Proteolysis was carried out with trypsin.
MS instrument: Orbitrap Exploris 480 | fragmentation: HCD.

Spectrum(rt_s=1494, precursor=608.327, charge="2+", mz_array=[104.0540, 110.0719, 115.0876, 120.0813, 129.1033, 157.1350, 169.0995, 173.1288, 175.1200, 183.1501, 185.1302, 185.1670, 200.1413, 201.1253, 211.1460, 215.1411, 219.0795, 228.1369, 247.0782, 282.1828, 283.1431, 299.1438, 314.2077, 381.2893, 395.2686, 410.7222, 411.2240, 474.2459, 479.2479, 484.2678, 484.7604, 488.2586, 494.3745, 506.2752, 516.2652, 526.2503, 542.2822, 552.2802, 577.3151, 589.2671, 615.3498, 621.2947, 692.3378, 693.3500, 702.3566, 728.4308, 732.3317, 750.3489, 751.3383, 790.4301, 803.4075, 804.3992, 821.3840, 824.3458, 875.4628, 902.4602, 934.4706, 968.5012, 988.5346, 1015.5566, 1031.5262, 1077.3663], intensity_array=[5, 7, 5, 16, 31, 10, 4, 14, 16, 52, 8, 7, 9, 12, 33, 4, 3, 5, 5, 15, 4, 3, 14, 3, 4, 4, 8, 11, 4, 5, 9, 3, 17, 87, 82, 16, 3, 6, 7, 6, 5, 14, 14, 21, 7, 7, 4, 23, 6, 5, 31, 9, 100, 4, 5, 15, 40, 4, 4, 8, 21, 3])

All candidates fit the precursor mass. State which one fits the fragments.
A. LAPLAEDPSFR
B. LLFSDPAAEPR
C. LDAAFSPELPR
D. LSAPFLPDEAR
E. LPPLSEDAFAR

A; LAPLAEDPSFR. b and y ions matched in the spectrum: 10 for A, 1 for B, 2 for C, 2 for D and 2 for E.

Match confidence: confident, 99%
Peaks accounted for: 120.08 = imm. F, 157.14 = a2+, 169.10 = internal AP, 175.12 = y1+, 183.15 = internal PL-CO, 185.13 = b2+, 211.15 = internal PL, 282.18 = b3+, 395.27 = b4+, 411.22 = internal PLAE, 506.28 = y4+, 516.27 = y9++, 732.33 = y6-H2O+, 750.35 = y6+, 821.38 = y7+, 934.47 = y8+, 1031.53 = y9+